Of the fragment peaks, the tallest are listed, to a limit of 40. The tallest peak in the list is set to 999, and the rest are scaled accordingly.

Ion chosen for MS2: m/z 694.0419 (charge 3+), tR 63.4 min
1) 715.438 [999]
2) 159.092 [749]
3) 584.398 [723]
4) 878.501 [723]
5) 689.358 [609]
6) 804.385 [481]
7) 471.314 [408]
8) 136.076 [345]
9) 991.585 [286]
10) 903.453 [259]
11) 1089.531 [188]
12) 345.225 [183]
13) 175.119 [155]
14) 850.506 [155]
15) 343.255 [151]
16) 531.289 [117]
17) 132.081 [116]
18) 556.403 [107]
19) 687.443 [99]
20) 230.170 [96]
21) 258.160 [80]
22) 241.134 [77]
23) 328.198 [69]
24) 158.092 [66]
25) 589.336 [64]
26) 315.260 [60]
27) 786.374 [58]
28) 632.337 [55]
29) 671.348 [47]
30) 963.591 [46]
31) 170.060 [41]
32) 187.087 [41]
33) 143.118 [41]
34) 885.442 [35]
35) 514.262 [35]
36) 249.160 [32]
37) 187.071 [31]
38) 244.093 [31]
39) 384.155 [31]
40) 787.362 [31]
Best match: (+229.16)-IQLMYIWVDGTGEGLR (prob. 0.99)
Modifications: a TMT 6/10/11-plex tag on the N-terminus
Formula: C92[13C]4H151N22[15N]O26S
Intensity explained: 93%
Bonds covered: 13 of 15
Precursor neutral mass: 2079.104 Da
Fragment ions: 136.08 [imm Y], 158.09 [y1-NH3], 159.09 [imm W], 175.12 [y1], 187.07 [internal GE], 230.17 [intact tag], 244.09 [internal GEG], 315.26 [a1], 328.20 [y3-NH3], 343.26 [b1], 345.23 [y3], 471.31 [b2], 514.26 [y5-NH3], 531.29 [y5], 556.40 [a3], 584.40 [b3], 632.34 [y6], 671.35 [y7-H2O], 687.44 [a4], 689.36 [y7], 715.44 [b4], 786.37 [y8-H2O], 787.36 [y8-NH3], 804.39 [y8], 850.51 [a5], 878.50 [b5], 885.44 [y9-H2O], 903.45 [y9], 963.59 [a6], 991.59 [b6], 1089.53 [y10]

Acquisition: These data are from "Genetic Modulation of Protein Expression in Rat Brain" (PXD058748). The sample under study is from Rattus norvegicus. Protein digestion was performed with trypsin. Mass spectrometer: Orbitrap Fusion. Fragmentation method: HCD.